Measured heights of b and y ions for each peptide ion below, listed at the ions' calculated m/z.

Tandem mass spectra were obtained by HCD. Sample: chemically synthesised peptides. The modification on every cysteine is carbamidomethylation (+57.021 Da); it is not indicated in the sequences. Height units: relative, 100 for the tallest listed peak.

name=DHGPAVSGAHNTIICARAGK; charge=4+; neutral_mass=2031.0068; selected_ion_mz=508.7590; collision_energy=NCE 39
147.1128 ... 67 [y1+]
204.1343 ... 9 [y2+]
253.0931 ... 100 [b2+]
275.1714 ... 4 [y3+]
310.1146 ... 19 [b3+]
331.6738 ... 6 [y6++]
431.2725 ... 5 [y4+]
465.2148 ... 8 [b10++]
478.2045 ... 25 [b5+]
502.3096 ... 14 [y5+]
522.2363 ... 13 [b11++]
572.7601 ... 18 [b12++]
577.2729 ... 16 [b6+]
620.8326 ... 10 [y11++]
656.3511 ... 7 [y12++]
662.3403 ... 69 [y6+]
728.3779 ... 13 [y14++]
775.4243 ... 41 [y7+]
777.9121 ... 6 [y15++]
792.3635 ... 8 [b9+]
813.4307 ... 10 [y16++]
888.5084 ... 16 [y8+]
989.5561 ... 11 [y9+]
1103.5990 ... 14 [y10+]

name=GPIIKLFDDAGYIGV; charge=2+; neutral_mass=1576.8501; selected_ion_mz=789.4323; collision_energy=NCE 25
118.0863 ... 2 [y1+]
155.0815 ... 5 [b2+]
175.1077 ... 15 [y2+]
268.1656 ... 12 [b3+]
288.1918 ... 47 [y3+]
381.2496 ... 12 [b4+]
451.2551 ... 5 [y4+]
500.2791 ... 1 [b9++]
508.2766 ... 4 [y5+]
509.3446 ... 7 [b5+]
535.7977 ... 2 [b10++]
564.3084 ... 15 [b11++]
579.3137 ... 2 [y6+]
622.4286 ... 12 [b6+]
645.8401 ... 58 [b12++]
694.3406 ... 2 [y7+]
702.3821 ... 17 [b13++]
730.8928 ... 9 [b14++]
769.4971 ... 13 [b7+]
809.3676 ... 2 [y8+]
884.5240 ... 7 [b8+]
956.4360 ... 2 [y9+]
999.5510 ... 6 [b9+]
1069.5200 ... 2 [y10+]
1070.5880 ... 13 [b10+]
1127.6095 ... 51 [b11+]
1197.6150 ... 6 [y11+]
1290.6729 ... 100 [b12+]
1310.6991 ... 4 [y12+]
1403.7570 ... 7 [b13+]
1460.7784 ... 2 [b14+]

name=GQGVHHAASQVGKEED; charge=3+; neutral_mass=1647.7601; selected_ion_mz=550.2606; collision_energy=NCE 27
134.0448 ... 13 [y1+]
186.0873 ... 48 [b2+]
379.6883 ... 53 [b8++]
423.2043 ... 15 [b9++]
487.2336 ... 45 [b10++]
536.7678 ... 25 [b11++]
577.2464 ... 79 [y5+]
654.3024 ... 21 [y12++]
676.3148 ... 52 [y6+]
732.3473 ... 100 [y14++]
758.3686 ... 30 [b15++]
758.3693 ... 30 [b8+]